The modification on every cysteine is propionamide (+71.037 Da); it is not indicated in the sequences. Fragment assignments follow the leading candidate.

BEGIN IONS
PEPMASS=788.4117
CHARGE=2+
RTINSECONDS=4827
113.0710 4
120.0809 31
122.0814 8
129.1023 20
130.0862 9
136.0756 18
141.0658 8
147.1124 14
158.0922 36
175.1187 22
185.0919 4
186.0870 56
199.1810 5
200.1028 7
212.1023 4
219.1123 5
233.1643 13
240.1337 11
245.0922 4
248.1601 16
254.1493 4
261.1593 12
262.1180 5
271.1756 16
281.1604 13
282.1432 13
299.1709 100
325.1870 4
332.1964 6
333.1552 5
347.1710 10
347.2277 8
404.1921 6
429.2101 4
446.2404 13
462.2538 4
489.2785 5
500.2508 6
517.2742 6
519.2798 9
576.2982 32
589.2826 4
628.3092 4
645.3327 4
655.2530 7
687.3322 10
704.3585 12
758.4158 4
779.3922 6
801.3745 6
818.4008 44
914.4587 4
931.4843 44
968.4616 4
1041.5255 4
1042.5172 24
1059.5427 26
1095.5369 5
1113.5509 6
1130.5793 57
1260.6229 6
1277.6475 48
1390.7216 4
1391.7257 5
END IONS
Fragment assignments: 147.1124 y1 +K, 248.1601 y2 +T, 347.2277 y3 +V, 462.2538 y4 +D, 519.2798 y5 +G, 576.2982 y6 +G, 704.3585 y7 +Q, 818.4008 y8 +N, 931.4843 y9 +L, 1059.5427 y10 +Q, 1130.5793 y11 +A, 1277.6475 y12 +F, 1390.7216 y13 +L, 186.0870 b2 +NA, 299.1709 b3 +L, 446.2404 b4 +F, 517.2742 b5 +A, 645.3327 b6 +Q, 758.4158 b7 +L, 129.1023 y1-H2O, 130.0862 y1-NH3, 687.3322 y7-NH3, 801.3745 y8-NH3, 914.4587 y9-NH3, 1041.5255 y10-H2O, 1042.5172 y10-NH3, 1113.5509 y11-NH3, 1260.6229 y12-NH3, 281.1604 b3-H2O, 282.1432 b3-NH3, 429.2101 b4-NH3, 500.2508 b5-NH3, 628.3092 b6-NH3, 158.0922 a2, 271.1756 a3, 489.2785 a5, 200.1028 int(AQ), 219.1123 int(FA), 233.1643 int(LF-CO), 261.1593 int(LF), 332.1964 int(ALF), 347.1710 int(FAQ), 120.0809 imm. F, 1391.7257 y13 isotope
Top candidate: NALFAQLNQGGDVTK
Estimated confidence: very strong, 99%
Modified residues: none | Elemental formula: C68H110N20O23 | Monoisotopic mass: 1574.8053 Da | Mass error: +2.3 ppm | From protein: C-CAP/cofactor C-like domain-containing protein (PANT1444_LOCUS18842, A0A7S0I044)

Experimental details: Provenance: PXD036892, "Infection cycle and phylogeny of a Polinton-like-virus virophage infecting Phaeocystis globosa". Sample conditions: method: Q Exactive HF. Digestion protease: trypsin. Peptide fragmentation: HCD.